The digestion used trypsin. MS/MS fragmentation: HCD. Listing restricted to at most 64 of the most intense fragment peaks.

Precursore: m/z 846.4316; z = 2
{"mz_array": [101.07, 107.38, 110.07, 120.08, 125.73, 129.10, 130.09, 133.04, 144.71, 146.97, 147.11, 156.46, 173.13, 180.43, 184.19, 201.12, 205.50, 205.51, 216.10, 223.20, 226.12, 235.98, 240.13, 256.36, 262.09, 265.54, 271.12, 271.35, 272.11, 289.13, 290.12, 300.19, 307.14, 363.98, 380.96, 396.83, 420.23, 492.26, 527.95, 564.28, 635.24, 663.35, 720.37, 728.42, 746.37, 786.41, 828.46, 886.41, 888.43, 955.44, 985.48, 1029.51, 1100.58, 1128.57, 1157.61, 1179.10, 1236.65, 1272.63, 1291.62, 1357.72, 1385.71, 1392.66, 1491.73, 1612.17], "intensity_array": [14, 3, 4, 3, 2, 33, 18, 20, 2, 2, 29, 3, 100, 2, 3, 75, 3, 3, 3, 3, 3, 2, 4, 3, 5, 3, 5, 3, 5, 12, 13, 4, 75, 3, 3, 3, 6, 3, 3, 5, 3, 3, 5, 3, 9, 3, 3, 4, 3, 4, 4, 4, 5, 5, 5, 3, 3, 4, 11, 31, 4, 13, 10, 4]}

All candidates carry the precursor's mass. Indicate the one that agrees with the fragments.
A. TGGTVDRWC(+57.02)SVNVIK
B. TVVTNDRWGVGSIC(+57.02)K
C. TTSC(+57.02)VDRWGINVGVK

Selected: B, TVVTNDRWGVGSIC(+57.02)K.

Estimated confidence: 99%
Labelled peaks: y1 at 147.11; y2 at 307.14; y3 at 420.23; y5 at 564.28; y6 at 663.35; y7 at 720.37; y11 at 1291.62; y12 at 1392.66; y13 at 1491.73; y13^2 at 746.37; b2 at 201.12; b3 at 300.19; b7 at 786.41; b9 at 1029.51; b10 at 1128.57; b12 at 1272.63; b13 at 1385.71; y1-H2O at 129.10; y1-NH3 at 130.09; y2-H2O at 289.13; y2-NH3 at 290.12; y8-H2O at 888.43; a2 at 173.13; a10 at 1100.58; a13 at 1357.72; internal TN at 216.10; Imm-C(cam) at 133.04